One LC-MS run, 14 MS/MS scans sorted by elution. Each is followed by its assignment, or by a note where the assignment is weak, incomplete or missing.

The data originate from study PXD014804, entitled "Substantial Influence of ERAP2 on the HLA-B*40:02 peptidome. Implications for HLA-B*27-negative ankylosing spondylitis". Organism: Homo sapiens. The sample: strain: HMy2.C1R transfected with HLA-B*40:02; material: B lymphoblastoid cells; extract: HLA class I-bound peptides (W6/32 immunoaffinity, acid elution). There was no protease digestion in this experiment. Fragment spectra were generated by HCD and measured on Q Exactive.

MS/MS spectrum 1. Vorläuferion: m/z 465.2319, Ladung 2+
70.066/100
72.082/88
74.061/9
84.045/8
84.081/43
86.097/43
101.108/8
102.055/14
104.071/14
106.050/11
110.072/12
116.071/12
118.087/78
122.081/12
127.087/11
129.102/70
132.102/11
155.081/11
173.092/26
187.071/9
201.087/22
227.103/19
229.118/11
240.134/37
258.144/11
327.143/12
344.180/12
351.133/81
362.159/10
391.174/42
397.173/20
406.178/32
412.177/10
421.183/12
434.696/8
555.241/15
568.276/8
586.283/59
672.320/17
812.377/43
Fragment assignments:
mz,ion
118.087,y(1) +V
344.180,y(3) +PE
672.320,y(7)
258.144,b(2) +KE
586.283,b(6)
812.377,b(8) +PE
229.118,y(2)-H2O
240.134,b(2)-H2O
568.276,b(6)-H2O
101.108,a(1)
127.087,int(GP-CO)
155.081,int(GP)
227.103,int(EP)
555.241,int(PSSGPE)
70.066,imm P
72.082,imm V
84.045,imm E-H2O
84.081,imm K-NH3
102.055,imm E
Best match: KEPSSGPEV 0.90
Chemical formula: C39H64N10O16
Calculated monoisotopic mass: 928.4502 Da
Intensity explained: 55%
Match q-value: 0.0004
Order not shown by the fragments: K1-E2, P3-G6, P7-E8

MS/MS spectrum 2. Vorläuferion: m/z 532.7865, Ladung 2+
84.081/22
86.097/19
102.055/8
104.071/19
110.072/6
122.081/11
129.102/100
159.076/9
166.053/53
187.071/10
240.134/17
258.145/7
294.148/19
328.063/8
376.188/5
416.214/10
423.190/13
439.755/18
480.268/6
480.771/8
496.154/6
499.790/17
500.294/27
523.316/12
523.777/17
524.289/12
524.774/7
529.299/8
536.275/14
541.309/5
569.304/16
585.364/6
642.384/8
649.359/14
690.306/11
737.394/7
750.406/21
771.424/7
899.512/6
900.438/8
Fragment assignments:
mz,ion
166.053,y(1) +M[Oxidation]
294.148,y(2) +K
423.190,y(3) +E
536.275,y(4) +I
649.359,y(5) +L
750.406,y(6) +T
439.755,y(7)^2 +K
187.071,b(2) +GE
416.214,b(4) +KT
529.299,b(5) +L
642.384,b(6) +I
771.424,b(7) +E
899.512,b(8) +K
585.364,y(5)-CH4SO
159.076,a(2)
523.777,p-H2O^2
240.134,int(EK-H2O)
258.145,int(EK)
84.081,imm K-NH3
86.097,imm L/I
102.055,imm E
Best match: GEKTLIEKM[Oxidation] 0.99
Chemical formula: C45H81N11O16S
Calculated monoisotopic mass: 1063.5583 Da
Intensity explained: 51%
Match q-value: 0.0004
Order not shown by the fragments: G1-E2

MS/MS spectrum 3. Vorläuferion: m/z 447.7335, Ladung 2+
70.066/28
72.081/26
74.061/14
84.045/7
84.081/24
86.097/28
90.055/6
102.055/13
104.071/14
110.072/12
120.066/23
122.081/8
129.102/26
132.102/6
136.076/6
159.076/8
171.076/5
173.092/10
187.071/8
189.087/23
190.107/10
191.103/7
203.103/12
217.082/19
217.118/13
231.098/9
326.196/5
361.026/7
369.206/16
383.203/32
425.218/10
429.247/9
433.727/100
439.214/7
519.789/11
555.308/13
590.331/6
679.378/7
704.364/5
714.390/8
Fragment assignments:
mz,ion
120.066,y(1) +T
191.103,y(2) +A
217.082,b(2) +SE
704.364,b(6)
102.055,y(1)-H2O
173.092,y(2)-H2O
189.087,a(2)
439.214,p-NH3^2
72.081,imm V
74.061,imm T
84.045,imm E-H2O
84.081,imm K-NH3
86.097,imm L/I
Best match: SEM[Oxidation]KVLAT 0.90
Chemical formula: C37H67N9O14S
Calculated monoisotopic mass: 893.4528 Da
Intensity explained: 34%
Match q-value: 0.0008
Order not shown by the fragments: S1-E2, M3-L6

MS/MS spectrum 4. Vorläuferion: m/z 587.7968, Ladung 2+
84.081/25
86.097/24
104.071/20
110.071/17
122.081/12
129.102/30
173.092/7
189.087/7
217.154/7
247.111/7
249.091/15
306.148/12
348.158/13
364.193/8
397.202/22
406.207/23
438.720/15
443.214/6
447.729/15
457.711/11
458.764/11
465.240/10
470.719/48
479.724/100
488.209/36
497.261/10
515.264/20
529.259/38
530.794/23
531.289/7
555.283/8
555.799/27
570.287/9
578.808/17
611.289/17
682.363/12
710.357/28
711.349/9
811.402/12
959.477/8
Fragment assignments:
mz,ion
217.154,y(2) +VV
364.193,y(3) +M[Oxidation]
465.240,y(4) +T
611.289,b(5)
306.148,b(5)^2
710.357,b(6) +V
811.402,b(7) +T
406.207,b(7)^2
479.724,b(8)^2 +M[Oxidation]
529.259,b(9)^2 +V
397.202,b(7)-H2O^2
470.719,b(8)-H2O^2
682.363,a(6)
555.799,p-CH4SO^2
189.087,int(TS)
247.111,int(M[Oxidation]V)
249.091,int(TM[Oxidation])
348.158,int(VTM[Oxidation])
110.071,imm H
Best match: RETSHVTM[Oxidation]VV 0.99
Chemical formula: C48H83N15O17S
Calculated monoisotopic mass: 1173.5812 Da
Intensity explained: 57%
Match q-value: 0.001
Order not shown by the fragments: R1-H5

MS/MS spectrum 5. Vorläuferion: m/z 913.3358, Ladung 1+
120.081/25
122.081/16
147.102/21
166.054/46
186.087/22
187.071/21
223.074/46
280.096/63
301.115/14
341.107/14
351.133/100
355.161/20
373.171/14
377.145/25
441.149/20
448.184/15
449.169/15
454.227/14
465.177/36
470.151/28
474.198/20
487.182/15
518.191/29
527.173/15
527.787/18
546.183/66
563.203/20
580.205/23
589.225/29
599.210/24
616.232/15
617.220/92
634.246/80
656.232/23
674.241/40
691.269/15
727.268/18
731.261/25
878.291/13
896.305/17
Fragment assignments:
mz,ion
166.054,y(1) +M[Oxidation]
223.074,y(2) +G
280.096,y(3) +G
351.133,y(4) +A
465.177,y(5) +N
580.205,y(6) +D
727.268,y(7) +F
187.071,b(2) +GE
449.169,b(4) +FD
634.246,b(6) +NA
691.269,b(7) +G
546.183,b(5)-NH3
616.232,b(6)-H2O
617.220,b(6)-NH3
674.241,b(7)-NH3
731.261,b(8)-NH3
896.305,p-NH3
186.087,int(NA)
301.115,int(DNA)
377.145,int(FDN)
448.184,int(FDNA)
120.081,imm F
Best match: GEFDNAGGM[Oxidation] 0.99
Chemical formula: C36H52N10O16S
Calculated monoisotopic mass: 912.3283 Da
Intensity explained: 70%
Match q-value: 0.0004
Order not shown by the fragments: G1-E2

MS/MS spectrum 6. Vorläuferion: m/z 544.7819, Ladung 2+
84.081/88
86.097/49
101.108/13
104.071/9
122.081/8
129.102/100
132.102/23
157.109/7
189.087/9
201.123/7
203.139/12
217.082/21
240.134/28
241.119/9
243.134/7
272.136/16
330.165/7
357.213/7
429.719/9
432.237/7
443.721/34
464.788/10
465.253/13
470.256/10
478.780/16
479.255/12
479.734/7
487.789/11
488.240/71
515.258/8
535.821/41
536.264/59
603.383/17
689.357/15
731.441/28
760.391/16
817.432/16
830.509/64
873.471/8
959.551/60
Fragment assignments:
mz,ion
132.102,y(1) +L
203.139,y(2) +A
817.432,y(7)
272.136,b(2) +RD
443.721,b(7)^2
86.097,imm L/I
Best match: RDWQSGRAL 0.90
Chemical formula: C46H73N17O14
Calculated monoisotopic mass: 1087.5523 Da
Intensity explained: 16%
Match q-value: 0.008
Order not shown by the fragments: R1-D2, W3-R7

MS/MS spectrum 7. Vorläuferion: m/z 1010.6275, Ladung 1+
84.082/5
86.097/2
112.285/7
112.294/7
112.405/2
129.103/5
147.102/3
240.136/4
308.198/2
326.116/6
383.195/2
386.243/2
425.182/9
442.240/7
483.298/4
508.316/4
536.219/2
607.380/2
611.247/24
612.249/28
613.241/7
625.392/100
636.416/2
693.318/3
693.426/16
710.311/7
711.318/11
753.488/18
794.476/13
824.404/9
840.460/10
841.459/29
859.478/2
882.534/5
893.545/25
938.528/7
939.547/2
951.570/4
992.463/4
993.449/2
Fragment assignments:
mz,ion
625.392,y(6)
753.488,y(7) +K
882.534,y(8) +E
386.243,b(3) +KEK
483.298,b(4) +P
693.426,b(6) +PI
794.476,b(7) +T
893.545,b(8) +V
607.380,y(6)-H2O
308.198,int(PPI)
508.316,int(PPITV)
84.082,imm K-NH3
86.097,imm L/I
Best match: KEKPPITVV 0.99
Chemical formula: C47H83N11O13
Calculated monoisotopic mass: 1009.6172 Da
Intensity explained: 49%
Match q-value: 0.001
Order not shown by the fragments: P5-I6

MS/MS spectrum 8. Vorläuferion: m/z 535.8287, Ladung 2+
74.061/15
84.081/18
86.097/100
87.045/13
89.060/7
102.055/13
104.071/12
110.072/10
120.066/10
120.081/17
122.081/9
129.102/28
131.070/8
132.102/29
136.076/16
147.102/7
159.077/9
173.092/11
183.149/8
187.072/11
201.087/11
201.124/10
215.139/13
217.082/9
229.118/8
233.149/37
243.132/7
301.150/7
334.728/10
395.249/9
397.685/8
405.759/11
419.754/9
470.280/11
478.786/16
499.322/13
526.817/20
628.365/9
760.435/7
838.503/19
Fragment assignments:
mz,ion
132.102,y(1) +I
233.149,y(2) +T
499.322,b(4)
628.365,b(5) +E
838.503,b(7) +PL
419.754,b(7)^2
470.280,b(8)^2 +T
215.139,y(2)-H2O
526.817,p-H2O^2
74.061,imm T
84.081,imm K-NH3
86.097,imm L/I
102.055,imm E
Best match: KIKEEPLTI 0.50 or KEKLEPITL 0.30

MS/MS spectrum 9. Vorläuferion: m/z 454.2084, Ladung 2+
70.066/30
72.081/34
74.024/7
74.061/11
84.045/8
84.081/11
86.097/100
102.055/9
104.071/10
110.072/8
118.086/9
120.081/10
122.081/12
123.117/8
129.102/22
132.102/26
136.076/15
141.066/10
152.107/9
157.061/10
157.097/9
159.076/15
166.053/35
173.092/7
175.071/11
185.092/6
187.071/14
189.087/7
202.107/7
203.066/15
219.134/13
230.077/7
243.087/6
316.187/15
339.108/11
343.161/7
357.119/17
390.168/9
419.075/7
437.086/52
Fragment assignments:
mz,ion
132.102,y(1) +L
219.134,y(2) +S
316.187,y(3) +P
203.066,b(2) +SD
175.071,a(2)
390.168,int(LEM[Oxidation])
70.066,imm P
84.045,imm E-H2O
86.097,imm L/I
102.055,imm E
Best match: SDLEM[Oxidation]PSL 0.95
Chemical formula: C37H62N8O16S
Calculated monoisotopic mass: 906.4004 Da
Intensity explained: 37%
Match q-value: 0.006
Order not shown by the fragments: S1-D2, L3-M5

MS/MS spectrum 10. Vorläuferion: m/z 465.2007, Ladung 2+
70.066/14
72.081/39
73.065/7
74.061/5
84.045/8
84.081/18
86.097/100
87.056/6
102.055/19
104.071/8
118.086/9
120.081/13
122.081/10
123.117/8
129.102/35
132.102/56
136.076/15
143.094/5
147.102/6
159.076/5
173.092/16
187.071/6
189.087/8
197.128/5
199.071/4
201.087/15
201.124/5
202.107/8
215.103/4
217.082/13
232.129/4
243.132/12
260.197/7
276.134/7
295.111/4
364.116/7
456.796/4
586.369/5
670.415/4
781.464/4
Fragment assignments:
mz,ion
132.102,y(1) +L
217.082,b(2) +SE
364.116,b(3) +M[Oxidation]
243.132,y(2)-H2O
199.071,b(2)-H2O
189.087,a(2)
159.076,int(AS)
295.111,int(M[Oxidation]F)
84.045,imm E-H2O
86.097,imm L/I
102.055,imm E
120.081,imm F
Best match: SEM[Oxidation]FASEL 0.90
Chemical formula: C39H60N8O16S
Calculated monoisotopic mass: 928.3848 Da
Intensity explained: 47%
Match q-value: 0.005
Order not shown by the fragments: S1-E2, F4-E7

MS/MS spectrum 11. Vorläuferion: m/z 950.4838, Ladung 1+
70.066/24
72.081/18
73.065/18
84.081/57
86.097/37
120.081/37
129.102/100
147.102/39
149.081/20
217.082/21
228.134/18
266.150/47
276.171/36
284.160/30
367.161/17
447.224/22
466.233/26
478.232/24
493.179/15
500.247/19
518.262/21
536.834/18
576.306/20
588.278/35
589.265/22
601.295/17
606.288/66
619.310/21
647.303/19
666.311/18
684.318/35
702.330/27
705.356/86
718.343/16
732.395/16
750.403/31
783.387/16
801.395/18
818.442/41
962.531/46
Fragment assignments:
mz,ion
750.403,y(7)
647.303,b(6)
718.343,b(7) +A
732.395,y(7)-H2O
367.161,b(4)-H2O
466.233,b(5)-H2O
619.310,a(6)
70.066,imm P
72.081,imm V
86.097,imm L/I
Best match: AEPSVYATL 0.90
Chemical formula: C43H67N9O15
Calculated monoisotopic mass: 949.4757 Da
Intensity explained: 19%
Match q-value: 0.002
Order not shown by the fragments: A1-E2, P3-Y6, T8-L9

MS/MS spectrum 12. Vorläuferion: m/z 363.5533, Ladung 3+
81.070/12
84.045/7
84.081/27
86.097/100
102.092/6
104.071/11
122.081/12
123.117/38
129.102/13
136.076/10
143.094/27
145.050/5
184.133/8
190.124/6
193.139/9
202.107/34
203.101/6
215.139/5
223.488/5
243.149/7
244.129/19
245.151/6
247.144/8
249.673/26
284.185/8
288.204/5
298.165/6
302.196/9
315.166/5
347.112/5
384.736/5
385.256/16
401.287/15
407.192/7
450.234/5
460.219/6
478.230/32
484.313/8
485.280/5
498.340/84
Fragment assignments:
mz,ion
288.204,y(2) +RL
401.287,y(3) +L
498.340,y(4) +P
249.673,y(4)^2
244.129,b(2) +KD
315.166,b(3) +A
478.230,b(4) +Y
460.219,b(4)-H2O
450.234,a(4)
84.081,imm K-NH3
86.097,imm L/I
136.076,imm Y
Best match: KDAYLPLRL 0.99
Chemical formula: C51H85N13O13
Calculated monoisotopic mass: 1087.6390 Da
Intensity explained: 53%
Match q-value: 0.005
Order not shown by the fragments: K1-D2, R8-L9

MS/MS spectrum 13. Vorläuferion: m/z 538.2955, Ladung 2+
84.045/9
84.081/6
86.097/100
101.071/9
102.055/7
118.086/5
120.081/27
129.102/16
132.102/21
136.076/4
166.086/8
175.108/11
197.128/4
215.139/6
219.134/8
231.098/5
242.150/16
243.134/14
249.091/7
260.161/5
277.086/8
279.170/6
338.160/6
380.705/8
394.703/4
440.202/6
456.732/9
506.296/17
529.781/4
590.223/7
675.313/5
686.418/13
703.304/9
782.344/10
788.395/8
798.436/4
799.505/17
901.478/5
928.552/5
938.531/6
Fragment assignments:
mz,ion
118.086,y(1) +V
175.108,y(2) +G
686.418,y(6)
799.505,y(7) +I
928.552,y(8) +E
277.086,b(2) +M[Oxidation]E
675.313,b(5) +IER
338.160,b(5)^2
788.395,b(6) +I
394.703,b(6)^2
901.478,b(7) +L
249.091,a(2)
506.296,p-CH4SO^2
529.781,p-NH3^2
215.139,int(EI-CO)
243.134,int(EI)
84.045,imm E-H2O
86.097,imm L/I
102.055,imm E
Best match: M[Oxidation]EIERILGV 0.99
Chemical formula: C46H82N12O15S
Calculated monoisotopic mass: 1074.5743 Da
Intensity explained: 56%
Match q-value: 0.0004
Order not shown by the fragments: E4-R5

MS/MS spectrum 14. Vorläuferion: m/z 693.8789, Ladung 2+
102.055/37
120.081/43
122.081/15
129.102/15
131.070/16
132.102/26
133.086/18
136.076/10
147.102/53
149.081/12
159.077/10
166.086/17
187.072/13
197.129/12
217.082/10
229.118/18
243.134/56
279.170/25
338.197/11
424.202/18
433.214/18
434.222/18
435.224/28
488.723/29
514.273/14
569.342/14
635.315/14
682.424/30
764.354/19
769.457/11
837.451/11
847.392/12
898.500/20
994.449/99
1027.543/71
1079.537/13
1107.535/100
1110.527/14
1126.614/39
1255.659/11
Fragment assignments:
mz,ion
132.102,y(1) +L
569.342,b(5)
682.424,b(6) +L
769.457,b(7) +S
898.500,b(8) +E
1027.543,b(9) +E
514.273,b(9)^2
1126.614,b(10) +V
1255.659,b(11) +E
243.134,y(2)-H2O
102.055,imm E
Best match: REIGLLSEEVEL 0.99
Chemical formula: C60H103N15O22
Calculated monoisotopic mass: 1385.7402 Da
Intensity explained: 32%
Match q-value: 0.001
Order not shown by the fragments: R1-L5